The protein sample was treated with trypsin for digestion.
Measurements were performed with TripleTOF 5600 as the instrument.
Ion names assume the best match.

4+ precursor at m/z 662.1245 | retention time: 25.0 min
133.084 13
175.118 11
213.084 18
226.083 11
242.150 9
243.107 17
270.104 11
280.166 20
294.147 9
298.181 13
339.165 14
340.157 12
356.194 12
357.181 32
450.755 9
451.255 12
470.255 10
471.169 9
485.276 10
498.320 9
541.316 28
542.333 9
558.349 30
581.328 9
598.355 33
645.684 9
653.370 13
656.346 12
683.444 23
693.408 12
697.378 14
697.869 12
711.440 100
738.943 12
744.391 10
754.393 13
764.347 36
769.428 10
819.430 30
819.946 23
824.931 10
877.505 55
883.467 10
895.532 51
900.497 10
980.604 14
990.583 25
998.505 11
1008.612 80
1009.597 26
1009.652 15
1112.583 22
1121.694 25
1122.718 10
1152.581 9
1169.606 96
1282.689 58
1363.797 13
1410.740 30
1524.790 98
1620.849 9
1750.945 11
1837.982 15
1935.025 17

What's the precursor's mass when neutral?
The expression (m/z − 1.00728) × 4 evaluates to 2644.469 Da.

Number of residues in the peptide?
It has 23 residues.

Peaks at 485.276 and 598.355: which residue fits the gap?
The separation is 113.079, consistent with leucine or isoleucine (L/I) at residue mass 113.084.

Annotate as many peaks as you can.
  175.12 y1 +R
  558.35 y4 +NLR
  900.50 y7 +NLD
  450.76 y7²⁺
  1112.58 y9 +PD
  1169.61 y10 +G
  1282.69 y11 +L
  1410.74 y12 +Q
  1524.79 y13 +N
  819.43 y14²⁺ +I
  1750.95 y15 +I
  1837.98 y16 +S
  1935.03 y17 +P
  645.68 y17³⁺
  485.28 b4
  598.36 b5 +L
  711.44 b6 +L
  895.53 b8 +PS
  1008.61 b9 +I
  1121.69 b10 +I
  1363.80 b12 +NQ
  738.94 b13²⁺ +L
  541.32 y4-NH3
  656.35 y5-NH3
  769.43 y6-NH3
  883.47 y7-NH3
  998.51 y8-NH3
  1152.58 y10-NH3
  754.39 y13-NH3²⁺
  1620.85 y14-NH3
  581.33 b5-NH3
  877.51 b8-H2O
  683.44 a6
  242.15 internal LQ
  243.11 internal NQ
  356.19 internal INQ

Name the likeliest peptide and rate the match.
KLQDLLPSIINQLGPDNLDNLRR - 0.99

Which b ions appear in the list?
b4, b5, b6, b8, b9, b10, b12 and b13.

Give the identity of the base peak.
At m/z 711.440 the ion is b6, which denotes the first 6 residues (KLQDLL), charge 1+.

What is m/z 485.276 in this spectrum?
m/z 485.276 represents b4, namely the first 4 residues (KLQD), charge 1+.